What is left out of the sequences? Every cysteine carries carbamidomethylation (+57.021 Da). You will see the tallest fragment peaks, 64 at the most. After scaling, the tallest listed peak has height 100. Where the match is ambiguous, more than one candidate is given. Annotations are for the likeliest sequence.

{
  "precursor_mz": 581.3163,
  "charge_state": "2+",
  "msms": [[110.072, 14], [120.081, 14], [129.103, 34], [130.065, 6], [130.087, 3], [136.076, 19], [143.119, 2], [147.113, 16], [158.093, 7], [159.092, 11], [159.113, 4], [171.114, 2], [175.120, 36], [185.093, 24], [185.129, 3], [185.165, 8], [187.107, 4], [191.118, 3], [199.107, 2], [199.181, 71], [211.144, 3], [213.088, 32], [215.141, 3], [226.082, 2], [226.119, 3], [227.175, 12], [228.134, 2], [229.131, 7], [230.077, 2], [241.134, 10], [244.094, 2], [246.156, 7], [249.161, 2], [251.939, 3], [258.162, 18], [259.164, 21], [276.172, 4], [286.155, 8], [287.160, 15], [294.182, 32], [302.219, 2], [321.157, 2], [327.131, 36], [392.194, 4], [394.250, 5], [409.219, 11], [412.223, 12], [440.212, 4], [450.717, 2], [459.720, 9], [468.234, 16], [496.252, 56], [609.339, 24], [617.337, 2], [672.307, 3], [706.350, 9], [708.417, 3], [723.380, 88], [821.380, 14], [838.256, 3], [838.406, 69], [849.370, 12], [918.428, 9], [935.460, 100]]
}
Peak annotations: [(175.120, "y1"), (246.156, "y2"), (409.219, "y3"), (496.252, "y4"), (609.339, "y5"), (723.380, "y6"), (838.406, "y7"), (935.460, "y8"), (468.234, "y8(2+)"), (227.175, "b2"), (158.093, "y1-NH3"), (229.131, "y2-NH3"), (392.194, "y3-NH3"), (706.350, "y6-NH3"), (821.380, "y7-NH3"), (918.428, "y8-NH3"), (459.720, "y8-NH3(2+)"), (199.181, "a2"), (185.093, "PD-CO internal"), (211.144, "LP internal"), (213.088, "PD internal"), (228.134, "NL internal"), (230.077, "DN internal"), (327.131, "PDN internal"), (440.212, "LPDN internal"), (136.076, "imm. Y")]
Assignment: ILPDNLSYAR - secure
Molecular formula: C52H84N14O16 | Protein: Nucleolar protein 58 (nop-58, Q8X066) | Neutral mass: 1160.618 Da

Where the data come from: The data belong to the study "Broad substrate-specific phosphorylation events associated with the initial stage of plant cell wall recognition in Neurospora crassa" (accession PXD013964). Origin (species): Neurospora crassa. The sample: strain: FGSC 2489; genotype: wild type; medium: Vogel's salts, pre-grown on 2% sucrose; treatment: cellobiose; dose: 0.5%; time: 2 minute. Proteolysis: trypsin. Spectra were acquired on Q Exactive.